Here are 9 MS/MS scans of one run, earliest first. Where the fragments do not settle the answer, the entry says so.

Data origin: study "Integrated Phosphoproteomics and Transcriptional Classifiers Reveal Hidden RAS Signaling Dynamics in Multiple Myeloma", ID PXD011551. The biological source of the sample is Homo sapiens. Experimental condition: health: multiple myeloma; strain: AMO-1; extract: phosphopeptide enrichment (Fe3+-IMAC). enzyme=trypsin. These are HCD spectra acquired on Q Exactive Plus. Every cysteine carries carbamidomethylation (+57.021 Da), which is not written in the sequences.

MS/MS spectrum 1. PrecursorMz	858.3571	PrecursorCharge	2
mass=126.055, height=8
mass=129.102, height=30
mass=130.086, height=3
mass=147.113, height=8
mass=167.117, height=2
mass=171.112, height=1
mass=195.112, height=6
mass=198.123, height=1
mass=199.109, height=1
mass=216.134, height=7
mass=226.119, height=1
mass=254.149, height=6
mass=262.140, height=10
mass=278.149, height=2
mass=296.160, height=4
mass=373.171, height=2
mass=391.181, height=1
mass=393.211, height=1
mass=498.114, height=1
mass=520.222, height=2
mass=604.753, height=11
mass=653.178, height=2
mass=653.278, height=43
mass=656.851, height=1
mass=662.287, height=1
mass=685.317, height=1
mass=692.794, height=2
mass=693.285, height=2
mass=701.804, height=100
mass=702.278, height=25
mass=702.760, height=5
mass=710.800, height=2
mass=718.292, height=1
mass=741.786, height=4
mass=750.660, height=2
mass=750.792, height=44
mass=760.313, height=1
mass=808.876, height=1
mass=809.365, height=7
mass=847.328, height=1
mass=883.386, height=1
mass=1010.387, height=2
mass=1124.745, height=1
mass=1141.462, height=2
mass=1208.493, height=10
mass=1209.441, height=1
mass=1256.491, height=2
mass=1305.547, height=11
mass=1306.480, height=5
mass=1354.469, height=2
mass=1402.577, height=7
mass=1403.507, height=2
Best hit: SKPPPTYES(ph)EEEDK
Confidence: 95%
Ion assignments: 129.102 is y1-H2O, 130.086 is y1-NH3, 147.113 is y1, 167.117 is int. PP-CO, 195.112 is int. PP, 198.123 is b2-H2O, 199.109 is b2-NH3, 216.134 is b2, 262.140 is y2, 296.160 is b3-NH3, 373.171 is y3-H2O, 391.181 is y3, 393.211 is b4-NH3, 520.222 is y4, 604.753 is y10-H3PO4++, 653.278 is y11-H3PO4++, 685.317 is int. PPPTYE, 701.804 is y12-H3PO4++, 702.278 is y11++, 718.292 is y6-H3PO4, 741.786 is y12-H2O++, 750.792 is y12++, 809.365 is parent-H3PO4++, 847.328 is y7-H3PO4, 1010.387 is y8-H3PO4, 1208.493 is y10-H3PO4, 1209.441 is y9, 1305.547 is y11-H3PO4, 1306.480 is y10, 1402.577 is y12-H3PO4, 1403.507 is y11

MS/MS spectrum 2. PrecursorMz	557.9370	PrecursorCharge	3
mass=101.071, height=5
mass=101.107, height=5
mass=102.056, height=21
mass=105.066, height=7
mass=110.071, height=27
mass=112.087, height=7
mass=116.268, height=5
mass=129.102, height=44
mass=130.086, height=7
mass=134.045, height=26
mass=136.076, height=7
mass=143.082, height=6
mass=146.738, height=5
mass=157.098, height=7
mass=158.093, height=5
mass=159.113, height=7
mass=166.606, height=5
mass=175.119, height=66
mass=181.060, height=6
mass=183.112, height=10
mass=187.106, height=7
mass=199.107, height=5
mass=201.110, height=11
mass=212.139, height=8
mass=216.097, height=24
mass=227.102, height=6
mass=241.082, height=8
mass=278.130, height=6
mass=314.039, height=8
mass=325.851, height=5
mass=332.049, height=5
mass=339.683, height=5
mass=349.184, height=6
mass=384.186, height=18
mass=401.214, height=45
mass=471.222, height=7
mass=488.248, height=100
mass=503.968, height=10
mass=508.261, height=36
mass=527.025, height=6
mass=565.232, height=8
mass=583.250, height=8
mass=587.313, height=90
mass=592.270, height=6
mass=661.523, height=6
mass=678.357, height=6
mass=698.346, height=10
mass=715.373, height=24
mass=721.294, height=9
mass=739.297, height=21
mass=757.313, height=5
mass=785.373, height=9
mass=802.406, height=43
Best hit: KTS(ph)SVSSISQVSPER
Confidence: 50%
Could also be: KT(ph)SSVSSISQVSPER (25%); KTSS(ph)VSSISQVSPER (25%)
The doubt is over which residue is modified.
Ion assignments (top candidate): 101.071 is imm. Q, 101.107 is a1, 102.056 is imm. E, 112.087 is imm. R-NH3, 158.093 is y1-NH3, 159.113 is int. SV-CO, 175.119 is y1, 187.106 is int. SV, 199.107 is int. PE-CO, 201.110 is y3++, 212.139 is b2-H2O, 216.097 is int. SQ, 227.102 is int. PE, 349.184 is y6-H2O++, 384.186 is y3-NH3, 401.214 is y3, 471.222 is y4-NH3, 488.248 is y4, 583.250 is b5, 587.313 is y5, 698.346 is y6-NH3, 715.373 is y6, 739.297 is b7-H2O, 757.313 is b7, 785.373 is y7-NH3, 802.406 is y7

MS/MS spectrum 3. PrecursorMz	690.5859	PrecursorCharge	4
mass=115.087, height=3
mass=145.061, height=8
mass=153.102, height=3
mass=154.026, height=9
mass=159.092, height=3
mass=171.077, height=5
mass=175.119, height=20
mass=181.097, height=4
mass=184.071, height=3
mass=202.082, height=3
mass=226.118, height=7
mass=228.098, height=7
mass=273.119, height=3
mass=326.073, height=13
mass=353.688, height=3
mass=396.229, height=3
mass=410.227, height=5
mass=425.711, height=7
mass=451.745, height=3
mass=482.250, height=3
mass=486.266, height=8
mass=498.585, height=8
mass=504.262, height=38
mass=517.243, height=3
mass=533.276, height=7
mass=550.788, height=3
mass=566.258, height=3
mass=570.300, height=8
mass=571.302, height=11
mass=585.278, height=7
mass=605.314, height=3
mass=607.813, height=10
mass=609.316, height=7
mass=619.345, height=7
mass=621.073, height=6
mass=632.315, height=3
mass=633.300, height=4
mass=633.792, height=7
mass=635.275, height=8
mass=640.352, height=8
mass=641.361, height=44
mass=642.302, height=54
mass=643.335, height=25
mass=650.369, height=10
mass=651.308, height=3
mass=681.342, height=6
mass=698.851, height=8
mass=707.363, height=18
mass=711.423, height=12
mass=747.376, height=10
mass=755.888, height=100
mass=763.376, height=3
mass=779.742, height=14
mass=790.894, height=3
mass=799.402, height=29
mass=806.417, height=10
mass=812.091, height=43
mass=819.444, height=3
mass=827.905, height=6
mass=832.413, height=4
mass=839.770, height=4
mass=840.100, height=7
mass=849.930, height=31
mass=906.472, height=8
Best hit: SGT(ph)PPRQGSITSPQANEQSVTPQRR
Confidence: 95%
Ion assignments: 145.061 is b2, 175.119 is y1, 226.118 is int. PQ, 228.098 is b3-H3PO4, 273.119 is int. QGS, 326.073 is b3, 353.688 is b7-H3PO4++, 425.711 is b9-H3PO4++, 482.250 is b10-H3PO4++, 486.266 is y8++, 504.262 is y13+++, 533.276 is y14+++, 550.788 is y9++, 607.813 is y10++, 609.316 is y22++++, 640.352 is y5-NH3, 643.335 is y11++, 698.851 is y12-NH3++, 707.363 is y12++, 755.888 is y13++, 763.376 is b8-H3PO4, 779.742 is y21+++, 790.894 is y14-NH3++, 799.402 is y14++, 812.091 is y22+++, 849.930 is y15++, 906.472 is y16++

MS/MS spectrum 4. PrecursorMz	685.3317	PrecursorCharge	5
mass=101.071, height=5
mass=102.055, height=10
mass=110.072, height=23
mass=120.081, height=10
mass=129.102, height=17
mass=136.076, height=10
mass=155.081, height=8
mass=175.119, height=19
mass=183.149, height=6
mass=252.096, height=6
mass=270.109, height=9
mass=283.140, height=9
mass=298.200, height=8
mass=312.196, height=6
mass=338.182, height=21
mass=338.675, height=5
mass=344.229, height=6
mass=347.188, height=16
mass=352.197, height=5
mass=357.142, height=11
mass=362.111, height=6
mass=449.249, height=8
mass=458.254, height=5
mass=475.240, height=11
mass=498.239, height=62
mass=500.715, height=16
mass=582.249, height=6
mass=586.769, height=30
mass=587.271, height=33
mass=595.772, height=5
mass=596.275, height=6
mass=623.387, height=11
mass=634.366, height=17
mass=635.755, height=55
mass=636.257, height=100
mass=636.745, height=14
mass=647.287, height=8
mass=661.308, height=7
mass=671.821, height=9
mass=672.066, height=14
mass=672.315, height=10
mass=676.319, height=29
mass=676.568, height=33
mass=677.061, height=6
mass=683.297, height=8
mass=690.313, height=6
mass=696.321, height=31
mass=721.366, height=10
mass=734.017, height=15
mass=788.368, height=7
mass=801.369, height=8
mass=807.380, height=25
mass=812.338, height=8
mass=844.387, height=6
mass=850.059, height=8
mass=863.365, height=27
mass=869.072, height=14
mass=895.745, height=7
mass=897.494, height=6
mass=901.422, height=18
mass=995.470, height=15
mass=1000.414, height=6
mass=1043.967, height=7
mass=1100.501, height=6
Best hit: KSKS(ph)PIPGQGYLGTERPSSVSSVHSEGDYHR
Confidence: 85%
Could also be: other (15%)
Ion assignments: 101.071 is imm. Q, 102.055 is imm. E, 110.072 is imm. H, 136.076 is imm. Y, 175.119 is y1, 283.140 is int. PGQ, 312.196 is b6-H3PO4++, 344.229 is b3, 475.240 is y3, 500.715 is y8++, 623.387 is b6-H3PO4, 647.287 is y5, 696.321 is y19+++, 721.366 is b6, 734.017 is y20+++, 788.368 is y21+++, 807.380 is y22+++, 850.059 is y23+++, 863.365 is y7, 869.072 is y24+++, 901.422 is y25+++, 1000.414 is y8, 1043.967 is y19++

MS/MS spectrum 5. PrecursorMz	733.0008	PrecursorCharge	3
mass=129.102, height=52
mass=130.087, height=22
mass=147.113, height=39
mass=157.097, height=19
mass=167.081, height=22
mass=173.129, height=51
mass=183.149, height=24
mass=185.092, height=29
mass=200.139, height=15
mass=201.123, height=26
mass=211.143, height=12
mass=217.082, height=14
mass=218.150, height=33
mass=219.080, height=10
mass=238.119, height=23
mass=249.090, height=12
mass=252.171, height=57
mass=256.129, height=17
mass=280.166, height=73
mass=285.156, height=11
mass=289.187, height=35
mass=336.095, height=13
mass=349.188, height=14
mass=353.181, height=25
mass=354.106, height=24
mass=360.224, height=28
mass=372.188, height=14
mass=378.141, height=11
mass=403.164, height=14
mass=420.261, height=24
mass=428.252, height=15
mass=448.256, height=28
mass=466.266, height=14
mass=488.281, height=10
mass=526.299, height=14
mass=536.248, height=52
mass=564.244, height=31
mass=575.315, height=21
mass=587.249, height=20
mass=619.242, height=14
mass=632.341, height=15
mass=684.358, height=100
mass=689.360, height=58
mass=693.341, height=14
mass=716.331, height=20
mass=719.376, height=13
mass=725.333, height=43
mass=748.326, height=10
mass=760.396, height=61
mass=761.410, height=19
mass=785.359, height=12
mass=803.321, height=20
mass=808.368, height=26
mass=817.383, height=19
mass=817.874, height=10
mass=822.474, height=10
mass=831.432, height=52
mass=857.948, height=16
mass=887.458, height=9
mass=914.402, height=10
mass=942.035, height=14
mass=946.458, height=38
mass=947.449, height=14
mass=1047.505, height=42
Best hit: VSS(ph)PLPSPSAM(ox)TDAANSQAAAK
Confidence: 90%
Could also be: VS(ph)SPLPSPSAM(ox)TDAANSQAAAK (10%)
The doubt is over which residue is modified.
Ion assignments (top candidate): 129.102 is y1-H2O, 130.087 is y1-NH3, 147.113 is y1, 157.097 is int. PS-CO, 167.081 is int. PS-H2O, 183.149 is int. PL-CO, 185.092 is int. PS, 200.139 is y2-H2O, 201.123 is y2-NH3, 211.143 is int. PL, 217.082 is int. TD, 218.150 is y2, 219.080 is int. AM(ox), 249.090 is int. M(ox)T, 256.129 is b3-H3PO4, 289.187 is y3, 336.095 is b3-H2O, 353.181 is b4-H3PO4, 354.106 is b3, 360.224 is y4, 372.188 is y8-NH3++, 378.141 is int. S(ph)PL, 403.164 is int. PSAM(ox), 466.266 is b5-H3PO4, 488.281 is y5, 536.248 is a5, 564.244 is b5, 575.315 is y6, 587.249 is int. PSPSAM(ox), 619.242 is int. PSAM(ox)TD, 689.360 is y7, 693.341 is y15-CH4SO++, 716.331 is y15-H2O++, 725.333 is y15++, 748.326 is b7, 760.396 is y8, 808.368 is y17-H2O++, 817.383 is y17++, 831.432 is y9, 914.402 is b9-H2O, 946.458 is y10, 1047.505 is y11

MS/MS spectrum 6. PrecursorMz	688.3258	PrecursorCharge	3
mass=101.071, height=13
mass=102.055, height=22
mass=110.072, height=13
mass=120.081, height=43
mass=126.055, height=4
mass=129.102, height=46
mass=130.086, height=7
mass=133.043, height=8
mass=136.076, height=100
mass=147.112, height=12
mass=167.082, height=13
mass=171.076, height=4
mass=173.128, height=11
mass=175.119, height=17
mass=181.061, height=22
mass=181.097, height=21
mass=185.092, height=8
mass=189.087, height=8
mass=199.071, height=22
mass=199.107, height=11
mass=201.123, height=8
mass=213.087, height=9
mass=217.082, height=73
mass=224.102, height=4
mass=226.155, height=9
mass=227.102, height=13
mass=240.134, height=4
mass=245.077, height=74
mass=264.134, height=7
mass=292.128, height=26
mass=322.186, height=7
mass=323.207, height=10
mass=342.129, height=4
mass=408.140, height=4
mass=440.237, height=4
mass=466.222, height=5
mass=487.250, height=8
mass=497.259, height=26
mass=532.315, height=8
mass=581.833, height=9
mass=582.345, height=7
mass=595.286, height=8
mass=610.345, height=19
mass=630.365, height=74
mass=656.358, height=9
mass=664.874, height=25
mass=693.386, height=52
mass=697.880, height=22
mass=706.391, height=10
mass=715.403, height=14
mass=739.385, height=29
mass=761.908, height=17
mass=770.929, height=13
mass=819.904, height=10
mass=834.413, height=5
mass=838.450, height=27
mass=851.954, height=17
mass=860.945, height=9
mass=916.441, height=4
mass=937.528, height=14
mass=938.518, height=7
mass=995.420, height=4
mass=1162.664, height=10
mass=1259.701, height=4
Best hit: DEYQTS(ph)PPKVVEIGHQR
Confidence: 99%
Ion assignments: 101.071 is imm. Q, 102.055 is imm. E, 110.072 is imm. H, 136.076 is imm. Y, 175.119 is y1, 217.082 is a2, 226.155 is int. PK, 245.077 is b2, 264.134 is int. YQ-CO, 292.128 is int. YQ, 323.207 is int. PPK, 408.140 is b3, 440.237 is y3, 497.259 is y4, 581.833 is y10++, 610.345 is y5, 630.365 is y11++, 664.874 is y12-H3PO4++, 715.403 is y13-H3PO4++, 739.385 is y6, 819.904 is y14-NH3++, 838.450 is y7, 937.528 is y8, 1162.664 is y10

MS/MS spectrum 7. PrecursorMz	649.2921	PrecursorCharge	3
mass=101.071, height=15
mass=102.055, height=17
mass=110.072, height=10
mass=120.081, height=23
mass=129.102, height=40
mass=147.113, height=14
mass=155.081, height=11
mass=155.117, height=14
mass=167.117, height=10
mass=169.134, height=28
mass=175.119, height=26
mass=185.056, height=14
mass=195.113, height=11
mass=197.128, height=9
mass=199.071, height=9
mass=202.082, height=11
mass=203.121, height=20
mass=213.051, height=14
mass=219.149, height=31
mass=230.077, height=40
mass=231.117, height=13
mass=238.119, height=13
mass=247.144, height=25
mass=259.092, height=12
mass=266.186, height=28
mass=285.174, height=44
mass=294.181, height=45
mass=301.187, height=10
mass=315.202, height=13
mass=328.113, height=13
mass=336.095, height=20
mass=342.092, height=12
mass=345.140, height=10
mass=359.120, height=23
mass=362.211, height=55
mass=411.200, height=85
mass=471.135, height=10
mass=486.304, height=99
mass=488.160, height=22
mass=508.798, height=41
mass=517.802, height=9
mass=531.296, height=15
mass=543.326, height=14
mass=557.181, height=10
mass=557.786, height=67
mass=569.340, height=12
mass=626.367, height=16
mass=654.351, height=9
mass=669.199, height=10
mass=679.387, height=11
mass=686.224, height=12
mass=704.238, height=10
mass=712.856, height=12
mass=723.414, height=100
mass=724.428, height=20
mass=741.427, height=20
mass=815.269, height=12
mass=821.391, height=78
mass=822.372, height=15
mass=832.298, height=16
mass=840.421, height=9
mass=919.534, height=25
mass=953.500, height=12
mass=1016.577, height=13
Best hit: DNEESEQPPVPGT(ph)PTLR
Confidence: 99%
Ion assignments: 101.071 is imm. Q, 102.055 is imm. E, 155.081 is int. PG, 167.117 is int. PP-CO, 169.134 is int. PV-CO, 175.119 is y1, 195.113 is int. PP, 197.128 is int. PV, 202.082 is a2, 213.051 is b2-NH3, 230.077 is b2, 259.092 is int. EE, 285.174 is y5-H3PO4++, 294.181 is int. PPV, 336.095 is int. PGT(ph), 342.092 is b3-NH3, 345.140 is int. SEQ, 359.120 is b3, 362.211 is y7-H3PO4++, 411.200 is y7++, 471.135 is b4-NH3, 486.304 is y4, 488.160 is b4, 508.798 is y10-H3PO4++, 557.181 is b5-H2O, 557.786 is y10++, 569.340 is y5-H3PO4, 626.367 is y6-H3PO4, 686.224 is b6-H2O, 704.238 is b6, 723.414 is y7-H3PO4, 815.269 is b7-NH3, 821.391 is y7, 832.298 is b7, 919.534 is y9-H3PO4

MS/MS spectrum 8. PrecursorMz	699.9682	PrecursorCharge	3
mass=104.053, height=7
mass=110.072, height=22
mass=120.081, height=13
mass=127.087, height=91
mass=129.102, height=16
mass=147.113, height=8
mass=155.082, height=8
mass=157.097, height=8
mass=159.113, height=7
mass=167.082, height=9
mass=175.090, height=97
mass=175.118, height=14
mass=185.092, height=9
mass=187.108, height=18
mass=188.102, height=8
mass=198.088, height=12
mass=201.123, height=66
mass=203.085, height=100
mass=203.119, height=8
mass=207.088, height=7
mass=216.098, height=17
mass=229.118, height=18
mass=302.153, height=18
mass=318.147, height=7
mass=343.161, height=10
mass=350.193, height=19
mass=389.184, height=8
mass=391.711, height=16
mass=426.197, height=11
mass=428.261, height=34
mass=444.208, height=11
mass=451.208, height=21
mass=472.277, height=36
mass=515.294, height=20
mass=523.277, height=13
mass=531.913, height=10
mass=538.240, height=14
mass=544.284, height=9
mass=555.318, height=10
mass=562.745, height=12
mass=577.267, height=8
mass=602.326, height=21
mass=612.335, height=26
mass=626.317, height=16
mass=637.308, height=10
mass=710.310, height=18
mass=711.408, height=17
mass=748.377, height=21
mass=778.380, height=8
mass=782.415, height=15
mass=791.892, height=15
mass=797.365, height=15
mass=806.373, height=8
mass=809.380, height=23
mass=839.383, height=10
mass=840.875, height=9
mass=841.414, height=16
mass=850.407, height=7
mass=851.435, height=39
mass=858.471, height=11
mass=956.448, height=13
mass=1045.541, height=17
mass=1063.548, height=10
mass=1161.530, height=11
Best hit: AMVSPFHS(ph)PPST(ph)PSSPGVR
Confidence: 95%
Ion assignments: 104.053 is imm. M, 110.072 is imm. H, 120.081 is imm. F, 175.090 is a2, 175.118 is y1, 203.085 is b2, 302.153 is b3, 318.147 is int. MVS, 350.193 is y7++, 389.184 is b4, 391.711 is y8-H3PO4++, 426.197 is int. PSSPG, 428.261 is y4, 515.294 is y5, 602.326 is y6, 782.415 is y8-H3PO4, 806.373 is y15-H3PO4++, 839.383 is b8-H3PO4, 1063.548 is y11-H3PO4, 1161.530 is y11

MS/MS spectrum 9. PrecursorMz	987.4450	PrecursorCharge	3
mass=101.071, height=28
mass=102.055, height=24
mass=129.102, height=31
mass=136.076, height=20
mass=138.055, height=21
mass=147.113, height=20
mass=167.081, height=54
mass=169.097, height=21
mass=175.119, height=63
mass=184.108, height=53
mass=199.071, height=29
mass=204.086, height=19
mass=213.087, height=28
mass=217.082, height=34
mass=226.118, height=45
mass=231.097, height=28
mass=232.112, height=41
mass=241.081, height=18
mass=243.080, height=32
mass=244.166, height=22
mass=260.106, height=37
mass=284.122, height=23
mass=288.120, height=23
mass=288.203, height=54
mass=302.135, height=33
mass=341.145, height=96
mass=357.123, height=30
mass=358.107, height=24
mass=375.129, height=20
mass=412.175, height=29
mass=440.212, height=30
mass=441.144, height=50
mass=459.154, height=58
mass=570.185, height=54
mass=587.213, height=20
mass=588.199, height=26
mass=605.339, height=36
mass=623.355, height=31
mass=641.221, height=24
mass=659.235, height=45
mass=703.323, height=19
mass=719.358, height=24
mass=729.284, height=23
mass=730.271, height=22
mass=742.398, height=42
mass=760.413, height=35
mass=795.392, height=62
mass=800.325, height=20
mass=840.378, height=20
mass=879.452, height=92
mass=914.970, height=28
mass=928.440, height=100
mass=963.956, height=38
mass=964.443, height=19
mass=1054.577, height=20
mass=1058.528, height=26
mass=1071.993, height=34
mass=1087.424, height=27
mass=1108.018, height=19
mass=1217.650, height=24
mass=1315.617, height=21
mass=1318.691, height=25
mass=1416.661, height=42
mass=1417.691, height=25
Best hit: QMDTEAAASEAPQDVTYAQLHS(ph)FTLR
Confidence: 50%
Could also be: QMDTEAAASEAPQDVTYAQLHSFT(ph)LR (50%)
The doubt is over which residue is modified.
Ion assignments (top candidate): 101.071 is a1, 102.055 is imm. E, 136.076 is imm. Y, 169.097 is int. AP, 175.119 is y1, 199.071 is int. DT-H2O, 213.087 is int. TE-H2O, 217.082 is int. DT, 226.118 is int. PQ, 231.097 is int. TE, 232.112 is a2, 243.080 is b2-NH3, 260.106 is b2, 284.122 is int. TEA-H2O, 288.120 is int. ASE, 288.203 is y2, 302.135 is int. TEA, 341.145 is int. PQD, 357.123 is b3-H2O, 358.107 is b3-NH3, 375.129 is b3, 412.175 is y6-NH3++, 440.212 is int. PQDV, 459.154 is b4-NH3, 587.213 is b5-H2O, 588.199 is b5-NH3, 605.339 is y5-H3PO4, 659.235 is b6-NH3, 703.323 is y5, 729.284 is b7-H2O, 730.271 is b7-NH3, 742.398 is y6-H3PO4, 800.325 is b8-H2O, 840.378 is y6, 879.452 is y15-H3PO4++, 914.970 is y16-H3PO4++, 928.440 is y15++, 963.956 is y16++, 1054.577 is y9-H3PO4, 1058.528 is y19-H3PO4++, 1071.993 is y18++, 1087.424 is b11-H2O, 1217.650 is y10-H3PO4, 1315.617 is y10, 1318.691 is y11-H3PO4, 1416.661 is y11